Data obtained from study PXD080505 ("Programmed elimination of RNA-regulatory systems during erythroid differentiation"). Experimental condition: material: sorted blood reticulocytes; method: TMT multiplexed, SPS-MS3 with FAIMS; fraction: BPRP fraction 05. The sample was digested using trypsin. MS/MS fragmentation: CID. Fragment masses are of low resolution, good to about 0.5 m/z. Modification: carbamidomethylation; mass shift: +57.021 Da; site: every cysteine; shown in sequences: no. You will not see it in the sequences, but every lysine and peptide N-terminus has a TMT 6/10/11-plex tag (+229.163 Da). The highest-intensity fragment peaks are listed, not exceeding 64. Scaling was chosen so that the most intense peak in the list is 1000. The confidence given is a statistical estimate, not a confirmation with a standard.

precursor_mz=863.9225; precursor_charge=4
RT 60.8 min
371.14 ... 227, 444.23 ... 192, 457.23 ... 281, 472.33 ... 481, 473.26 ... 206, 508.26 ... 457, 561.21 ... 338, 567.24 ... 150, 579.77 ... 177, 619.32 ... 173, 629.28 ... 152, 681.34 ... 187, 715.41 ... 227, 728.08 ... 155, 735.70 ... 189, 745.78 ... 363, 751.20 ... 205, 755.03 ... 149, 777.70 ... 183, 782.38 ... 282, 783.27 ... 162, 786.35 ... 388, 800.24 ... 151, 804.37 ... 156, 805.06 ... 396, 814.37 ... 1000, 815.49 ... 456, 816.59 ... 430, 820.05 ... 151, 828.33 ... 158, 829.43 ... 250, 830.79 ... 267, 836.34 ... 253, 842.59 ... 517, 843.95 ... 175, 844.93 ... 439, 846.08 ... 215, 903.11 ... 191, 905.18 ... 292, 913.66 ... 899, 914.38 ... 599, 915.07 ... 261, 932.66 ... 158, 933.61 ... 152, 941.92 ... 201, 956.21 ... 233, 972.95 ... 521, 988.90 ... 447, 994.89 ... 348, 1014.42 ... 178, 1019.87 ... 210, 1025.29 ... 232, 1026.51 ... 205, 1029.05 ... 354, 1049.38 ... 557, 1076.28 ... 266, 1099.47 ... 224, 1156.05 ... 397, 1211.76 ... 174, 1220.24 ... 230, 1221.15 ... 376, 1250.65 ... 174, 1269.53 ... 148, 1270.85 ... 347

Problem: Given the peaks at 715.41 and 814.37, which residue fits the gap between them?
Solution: gap=98.96; residue=valine (V); residue mass=99.07

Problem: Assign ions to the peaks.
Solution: y3 371.14 | y4 472.33 | y4 M+1 473.26 | b3 561.21 | y5 619.32 | b5 715.41 | y6 782.38 | y6 M+1 783.27 | y13^2 805.06 | b6 814.37 | b6 M+1 815.49 | y16^2 941.92 | b17^2 972.95 | b8 1014.42 | b18^2 1029.05 | y18^2 1049.38 | y20^2 1156.05 | y21^2 1220.24 | y22^2 1270.85

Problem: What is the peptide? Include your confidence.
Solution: ESDPGVVTQDVNTTTAVLQNENEYM(+15.99)TPVR (99%)